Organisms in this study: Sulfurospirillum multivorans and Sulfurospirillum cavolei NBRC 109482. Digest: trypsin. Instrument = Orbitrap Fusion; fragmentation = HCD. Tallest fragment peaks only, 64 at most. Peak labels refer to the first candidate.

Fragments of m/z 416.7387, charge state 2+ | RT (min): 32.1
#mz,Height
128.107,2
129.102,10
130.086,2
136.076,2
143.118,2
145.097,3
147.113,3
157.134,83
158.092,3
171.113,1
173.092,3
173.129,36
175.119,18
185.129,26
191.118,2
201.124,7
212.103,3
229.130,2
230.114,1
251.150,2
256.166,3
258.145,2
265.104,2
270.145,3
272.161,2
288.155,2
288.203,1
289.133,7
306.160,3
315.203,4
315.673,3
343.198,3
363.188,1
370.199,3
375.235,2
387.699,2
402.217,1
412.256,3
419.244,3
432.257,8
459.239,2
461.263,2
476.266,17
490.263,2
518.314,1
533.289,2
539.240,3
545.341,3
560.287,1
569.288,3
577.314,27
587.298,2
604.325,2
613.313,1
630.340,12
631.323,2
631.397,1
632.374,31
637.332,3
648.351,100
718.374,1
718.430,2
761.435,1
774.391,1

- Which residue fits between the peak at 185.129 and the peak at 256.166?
  A gap of 71.037 fits alanine (A), residue mass 71.037.

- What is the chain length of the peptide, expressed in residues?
  A total of 8 residues.

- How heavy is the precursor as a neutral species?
  831.463 Da = 2 × (m/z − 1.00728).

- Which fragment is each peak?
  143.12 int(GL-CO), 145.10 int(AT-CO), 157.13 a2, 158.09 y1-NH3, 171.11 int(GL), 173.09 int(AT), 175.12 y1, 185.13 b2, 212.10 int(ATG-H2O), 230.11 int(ATG), 256.17 b3, 272.16 int(TGL), 289.13 y2-NH3, 306.16 y2, 315.67 y6-H2O 2+, 343.20 int(IATG), 402.22 y3-NH3, 419.24 y3, 459.24 y4-NH3, 476.27 y4, 560.29 y5-NH3, 577.31 y5, 630.34 y6-H2O, 631.32 y6-NH3, 648.35 y6, 761.44 y7

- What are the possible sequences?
  AIATGLMR, confident, 99%
Likely interfering peptide: SISISVAR [z=2] - 201.12 b2, 288.16 b3, 432.26 y4, 545.34 y5, 632.37 y6